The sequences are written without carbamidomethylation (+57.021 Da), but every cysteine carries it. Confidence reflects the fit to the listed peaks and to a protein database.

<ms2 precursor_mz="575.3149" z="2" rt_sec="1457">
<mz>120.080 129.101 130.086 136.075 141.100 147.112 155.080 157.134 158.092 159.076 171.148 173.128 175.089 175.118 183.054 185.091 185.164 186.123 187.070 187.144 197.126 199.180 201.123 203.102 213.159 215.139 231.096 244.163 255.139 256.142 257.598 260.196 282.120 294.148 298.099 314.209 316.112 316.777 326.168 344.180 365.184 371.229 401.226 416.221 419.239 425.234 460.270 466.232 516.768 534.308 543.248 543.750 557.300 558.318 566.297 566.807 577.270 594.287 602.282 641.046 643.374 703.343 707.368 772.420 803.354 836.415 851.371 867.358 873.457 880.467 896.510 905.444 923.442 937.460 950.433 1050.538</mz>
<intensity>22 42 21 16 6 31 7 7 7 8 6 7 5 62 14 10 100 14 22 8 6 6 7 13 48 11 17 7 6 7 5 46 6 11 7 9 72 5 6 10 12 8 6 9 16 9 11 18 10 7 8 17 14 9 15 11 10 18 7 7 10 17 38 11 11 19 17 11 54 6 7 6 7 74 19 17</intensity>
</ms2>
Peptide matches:
1. VLTELQTAM(ox)K: 0.99
Formula: C49H88N12O17S; Explained intensity: 43%; Backbone bonds with an ion: 9 of 9; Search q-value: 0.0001; Source protein: Rho-GAP domain-containing protein (srgp-1, Q19370); Protein positions: 188-197; Precursor neutral mass: 1148.615 Da; Order not fixed by the main ion series: none
Labelled peaks:
* 129.101 = y1-H2O
* 130.086 = y1-NH3
* 147.112 = y1
* 185.164 = a2
* 213.159 = b2
* 294.148 = y2
* 314.209 = b3
* 326.168 = internal LTE-H2O
* 344.180 = internal LTE
* 365.184 = y3
* 425.234 = b4-H2O
* 466.232 = y4
* 516.768 = y9-H2O^2
* 566.297 = parent-H2O^2
* 577.270 = y5-NH3
* 594.287 = y5
* 643.374 = y6-CH4SO
* 707.368 = y6
* 772.420 = y7-CH4SO
* 836.415 = y7
* 937.460 = y8
* 1050.538 = y9

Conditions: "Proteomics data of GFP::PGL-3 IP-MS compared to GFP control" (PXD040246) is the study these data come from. Taxonomy: Caenorhabditis elegans. Sample details: material: embryos; treatment: heat stress (26 °C); extract: GFP-Trap immunoprecipitation. Proteolysis: trypsin. Fragmentation was carried out by HCD, with Orbitrap Exploris 480 as the instrument.